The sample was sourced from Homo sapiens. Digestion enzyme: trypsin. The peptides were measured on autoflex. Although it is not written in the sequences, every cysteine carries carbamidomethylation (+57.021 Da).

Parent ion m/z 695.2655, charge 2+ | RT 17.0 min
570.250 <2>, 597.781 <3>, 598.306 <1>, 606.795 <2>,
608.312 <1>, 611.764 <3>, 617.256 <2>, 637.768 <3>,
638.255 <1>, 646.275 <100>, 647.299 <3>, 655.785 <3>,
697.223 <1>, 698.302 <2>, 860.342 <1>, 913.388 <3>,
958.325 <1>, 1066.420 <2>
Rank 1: S[Phospho]RDFNEECPR, 0.90
Modified residues: phosphorylation on S1
Chemical formula: C52H81N18O23PS
Monoisotopic mass: 1388.5180 Da
Mass error: -1.1 ppm
Bonds covered: 3 of 9
Protein match: Scaffold protein ILK (ILK, Q13418)
Neutral mass: 1388.516 Da
Order taken from the database: D3-E7, C8-R10
Fragment matches: 611.76 y9++, 646.28 parent-H3PO4++, 860.34 b7-H3PO4, 958.33 b7, 1066.42 y8